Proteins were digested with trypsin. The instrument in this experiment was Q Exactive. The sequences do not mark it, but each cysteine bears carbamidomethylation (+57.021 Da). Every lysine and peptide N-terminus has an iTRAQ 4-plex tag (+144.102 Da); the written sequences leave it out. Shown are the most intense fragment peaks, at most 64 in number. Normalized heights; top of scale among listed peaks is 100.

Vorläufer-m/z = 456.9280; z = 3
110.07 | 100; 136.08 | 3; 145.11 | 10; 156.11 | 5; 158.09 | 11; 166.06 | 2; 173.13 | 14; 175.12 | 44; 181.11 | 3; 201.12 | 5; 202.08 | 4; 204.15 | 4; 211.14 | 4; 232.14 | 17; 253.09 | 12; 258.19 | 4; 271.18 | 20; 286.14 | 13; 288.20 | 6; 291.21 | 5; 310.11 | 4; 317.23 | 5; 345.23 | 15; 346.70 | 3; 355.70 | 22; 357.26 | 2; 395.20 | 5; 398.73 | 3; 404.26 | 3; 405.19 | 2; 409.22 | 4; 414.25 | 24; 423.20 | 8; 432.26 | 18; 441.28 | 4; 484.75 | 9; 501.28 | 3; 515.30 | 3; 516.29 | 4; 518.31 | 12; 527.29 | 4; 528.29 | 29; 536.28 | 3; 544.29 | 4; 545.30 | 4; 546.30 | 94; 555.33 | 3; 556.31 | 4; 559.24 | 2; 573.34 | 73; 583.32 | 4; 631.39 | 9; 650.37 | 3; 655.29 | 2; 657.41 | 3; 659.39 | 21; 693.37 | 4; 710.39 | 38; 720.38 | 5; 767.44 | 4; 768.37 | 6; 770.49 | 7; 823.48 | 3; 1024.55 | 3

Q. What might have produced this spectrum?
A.
- SLSNIHDGIIR - 0.99

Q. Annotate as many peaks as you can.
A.
110.07: imm(H)
145.11: cleaved tag
158.09: y1-NH3
173.13: internal LS-CO
175.12: y1
201.12: internal LS
202.08: internal SN
204.15: a1
232.14: b1
253.09: internal HD
271.18: y2-NH3
286.14: internal DGI
288.20: y2
310.11: internal HDG
317.23: a2
345.23: b2
346.70: y6-H2O 2+
355.70: y6 2+
398.73: b6 2+
404.26: a3
414.25: b3-H2O
423.20: internal IHDG
432.26: b3
441.28: y4-NH3
484.75: b8 2+
518.31: a4
528.29: b4-H2O
546.30: b4
555.33: y5-H2O
556.31: y5-NH3
573.34: y5
631.39: a5
659.39: b5
693.37: y6-NH3
710.39: y6
823.48: y7
1024.55: y9